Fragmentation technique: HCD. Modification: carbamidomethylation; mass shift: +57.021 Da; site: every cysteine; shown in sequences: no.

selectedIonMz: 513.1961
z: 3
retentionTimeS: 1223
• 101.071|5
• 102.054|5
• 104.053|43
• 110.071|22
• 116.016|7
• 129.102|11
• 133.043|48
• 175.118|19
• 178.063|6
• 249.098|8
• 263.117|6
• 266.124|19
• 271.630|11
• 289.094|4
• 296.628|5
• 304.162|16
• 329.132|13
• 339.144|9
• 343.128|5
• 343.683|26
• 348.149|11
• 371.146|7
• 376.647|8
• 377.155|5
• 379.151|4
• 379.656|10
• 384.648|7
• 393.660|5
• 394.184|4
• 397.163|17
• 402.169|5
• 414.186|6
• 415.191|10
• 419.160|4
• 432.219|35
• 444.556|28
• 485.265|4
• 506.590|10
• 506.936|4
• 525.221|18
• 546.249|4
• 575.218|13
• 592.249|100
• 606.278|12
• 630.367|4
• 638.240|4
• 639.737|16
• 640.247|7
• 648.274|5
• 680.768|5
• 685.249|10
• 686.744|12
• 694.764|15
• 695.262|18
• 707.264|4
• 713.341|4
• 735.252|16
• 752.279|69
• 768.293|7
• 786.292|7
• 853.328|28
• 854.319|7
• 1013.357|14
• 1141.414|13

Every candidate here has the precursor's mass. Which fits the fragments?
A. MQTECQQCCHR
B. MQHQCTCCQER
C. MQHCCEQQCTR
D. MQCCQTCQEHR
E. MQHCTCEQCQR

B = MQHQCTCCQER.

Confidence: confident, 99%
Peak identities:
ion	m/z
immonium Q	101.071
immonium E	102.054
immonium M	104.053
immonium H	110.071
immonium C(cam)	133.043
y1	175.118
b4++	263.117
internal QH	266.124
internal QC	289.094
y4++	296.628
y2	304.162
b5++	343.128
y5++	376.647
b3-H2O	379.151
b6-H2O++	384.648
b6++	393.660
internal QHQ	394.184
b3	397.163
y3-NH3	415.191
y3	432.219
b4	525.221
y4-NH3	575.218
y4	592.249
y9++	639.737
b5	685.249
y10-H2O++	694.764
y10-NH3++	695.262
y5-NH3	735.252
y5	752.279
b6-H2O	768.293
b6	786.292
y6	853.328
y7	1013.357
y8	1141.414